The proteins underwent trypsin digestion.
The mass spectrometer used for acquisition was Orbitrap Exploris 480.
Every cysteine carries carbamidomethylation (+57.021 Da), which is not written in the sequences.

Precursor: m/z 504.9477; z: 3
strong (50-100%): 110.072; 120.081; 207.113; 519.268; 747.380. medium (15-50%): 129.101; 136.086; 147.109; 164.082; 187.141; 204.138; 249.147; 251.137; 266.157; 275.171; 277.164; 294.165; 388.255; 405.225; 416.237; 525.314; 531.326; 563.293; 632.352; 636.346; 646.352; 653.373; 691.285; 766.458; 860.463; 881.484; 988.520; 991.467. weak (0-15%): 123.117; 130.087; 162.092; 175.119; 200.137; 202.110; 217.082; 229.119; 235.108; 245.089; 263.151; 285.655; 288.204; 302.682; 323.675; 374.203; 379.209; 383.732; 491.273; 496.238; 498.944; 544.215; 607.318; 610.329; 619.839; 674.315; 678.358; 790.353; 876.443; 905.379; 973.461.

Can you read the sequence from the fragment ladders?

Neutral precursor mass: 1511.821 Da, from m/z 504.9477 at charge 3+.

The y-ion series, read from the C-terminus, with a start of 19.018 (water plus a proton):
y? 275.171: +256.153 = tentatively K + Q, order unknown
y? 388.255: +113.084 = L/I
y? 525.314: +137.059 = H
y? 653.373: +128.059 = Q
y? 766.458: +113.085 = L/I
y? 881.484: +115.026 = D
MH+ - last y ion: 631.34 = an unread stretch

b series, N-terminal residue first, counted from a proton (1.007):
b1 164.082: +163.075 = tentatively Y
b2 277.164: +113.082 = L/I
b3 405.225: +128.061 = Q
b4 519.268: +114.043 = N
b5 632.352: +113.084 = L/I
b6 747.380: +115.028 = D
b7 860.463: +113.083 = L/I
b8 988.520: +128.057 = Q

So far the sequence reads (163.075 Da)LQNLDLQHL(256.153 Da), with masses in place of the unread parts. Mass does not tell L from I, so L stands for either.

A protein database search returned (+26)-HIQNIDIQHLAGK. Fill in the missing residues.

163.075: (+26)-H, 163.075 by calculation
256.153: AGK, 256.154 by calculation
Total: 1511.821 Da calculated, 1511.821 Da from the precursor.

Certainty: 85%
Peaks accounted for: 110.072 -> immonium H, 129.101 -> y1-H2O, 130.087 -> y1-NH3, 136.086 -> a1, 164.082 -> b1, 229.119 -> internal ID, 275.171 -> y3, 277.164 -> b2, 379.209 -> internal IQH, 383.732 -> y7 2+, 388.255 -> y4, 405.225 -> b3, 491.273 -> a4, 498.944 -> precursor-H2O 3+, 519.268 -> b4, 525.314 -> y5, 563.293 -> b9 2+, 610.329 -> y11-NH3 2+, 619.839 -> b10 2+, 632.352 -> b5, 636.346 -> y6-NH3, 646.352 -> b11-H2O 2+, 653.373 -> y6, 747.380 -> b6, 766.458 -> y7, 860.463 -> b7, 881.484 -> y8, 988.520 -> b8